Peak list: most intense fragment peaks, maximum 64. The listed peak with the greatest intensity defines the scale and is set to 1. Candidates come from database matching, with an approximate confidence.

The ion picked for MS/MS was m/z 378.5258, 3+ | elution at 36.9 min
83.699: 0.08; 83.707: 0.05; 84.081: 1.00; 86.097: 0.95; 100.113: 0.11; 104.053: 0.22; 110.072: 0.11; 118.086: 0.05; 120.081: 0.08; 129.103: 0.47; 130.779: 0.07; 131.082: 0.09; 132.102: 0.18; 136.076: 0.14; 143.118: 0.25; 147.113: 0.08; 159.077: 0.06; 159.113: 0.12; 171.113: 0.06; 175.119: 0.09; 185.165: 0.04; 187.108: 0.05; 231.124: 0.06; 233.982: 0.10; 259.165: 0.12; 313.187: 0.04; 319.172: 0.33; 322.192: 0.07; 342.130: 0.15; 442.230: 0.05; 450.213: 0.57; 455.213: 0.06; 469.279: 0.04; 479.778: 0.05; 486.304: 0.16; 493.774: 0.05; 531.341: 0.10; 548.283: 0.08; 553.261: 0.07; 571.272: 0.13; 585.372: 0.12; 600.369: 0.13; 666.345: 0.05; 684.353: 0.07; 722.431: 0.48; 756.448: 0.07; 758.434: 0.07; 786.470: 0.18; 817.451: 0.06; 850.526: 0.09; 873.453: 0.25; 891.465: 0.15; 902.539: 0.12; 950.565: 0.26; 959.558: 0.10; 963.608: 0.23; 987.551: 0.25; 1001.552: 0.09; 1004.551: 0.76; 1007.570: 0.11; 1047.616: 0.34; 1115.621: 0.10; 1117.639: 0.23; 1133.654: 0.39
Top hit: KTPDEIMSGR, 0.99
Molecular formula: C46H80N14O17S
Explained intensity: 33%
Cleavages seen: 5 of 9
Protein: Transcription factor ETV6 (ETV6, P41212)
Protein positions: 421-430
Organism: Homo sapiens
Order not fixed by the main ion series: K1-D4, S8-G9
Peak identities: [(84.081, "imm(K-17)"), (86.097, "imm(L/I)"), (104.053, "imm(M)"), (175.119, "y1"), (319.172, "y3"), (342.130, "internal-PDE"), (442.230, "b4"), (450.213, "y4"), (455.213, "internal-PDEI"), (553.261, "b5-18"), (571.272, "b5"), (666.345, "b6-18"), (684.353, "b6")]

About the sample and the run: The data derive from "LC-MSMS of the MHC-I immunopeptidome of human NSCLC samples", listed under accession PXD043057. The sample is from Homo sapiens. Sample details: material: lung tumor tissue; clinical group: non-small cell lung carcinoma; extract: MHC class I immunoprecipitation (W6/32), eluted peptides. The analysis was done without digesting the sample with a protease. MS/MS acquired on orbitrap.